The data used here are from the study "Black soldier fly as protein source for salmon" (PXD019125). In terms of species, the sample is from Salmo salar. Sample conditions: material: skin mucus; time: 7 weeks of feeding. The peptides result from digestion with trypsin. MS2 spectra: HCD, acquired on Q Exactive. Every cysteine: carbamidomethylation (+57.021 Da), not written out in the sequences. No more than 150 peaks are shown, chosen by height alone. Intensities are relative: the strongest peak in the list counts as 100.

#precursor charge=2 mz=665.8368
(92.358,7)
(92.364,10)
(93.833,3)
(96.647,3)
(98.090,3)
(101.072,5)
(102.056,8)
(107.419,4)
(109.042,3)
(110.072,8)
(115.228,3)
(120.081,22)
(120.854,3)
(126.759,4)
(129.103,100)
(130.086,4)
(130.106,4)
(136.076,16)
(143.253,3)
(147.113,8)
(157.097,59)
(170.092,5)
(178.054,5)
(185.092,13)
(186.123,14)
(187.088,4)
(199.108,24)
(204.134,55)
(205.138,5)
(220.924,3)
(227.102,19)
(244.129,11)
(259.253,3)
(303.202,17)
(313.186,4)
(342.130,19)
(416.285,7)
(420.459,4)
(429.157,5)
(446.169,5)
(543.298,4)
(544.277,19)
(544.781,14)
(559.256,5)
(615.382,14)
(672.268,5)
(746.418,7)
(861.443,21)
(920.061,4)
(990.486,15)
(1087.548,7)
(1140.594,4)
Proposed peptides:
1. GVSPEDMAQLVGK - confident, 99%
Elemental formula: C56H95N15O20S
Calculated mass: 1329.6599 Da
Precursor error: -0.6 ppm
Matched intensity: 78%
Cleavages seen: 10 of 12
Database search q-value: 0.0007
Measured neutral mass: 1329.659 Da
Peak annotations: 147.113 -> y1 | 204.134 -> y2 | 303.202 -> y3 | 416.285 -> y4 | 615.382 -> y6 | 746.418 -> y7 | 861.443 -> y8 | 990.486 -> y9 | 1087.548 -> y10 | 544.277 -> y10^2 | 157.097 -> b2 | 244.129 -> b3 | 130.086 -> y1-17 | 186.123 -> y2-18 | 129.103 -> a2 | 185.092 -> int SP | 199.108 -> int PE-28 | 227.102 -> int PE | 313.186 -> int AQL | 342.130 -> int PED | 446.169 -> int DMAQ | 672.268 -> int PEDMAQ | 101.072 -> immonium Q | 102.056 -> immonium E | 130.106 -> a2 M+1 | 205.138 -> y2 M+1 | 544.781 -> y10^2 M+1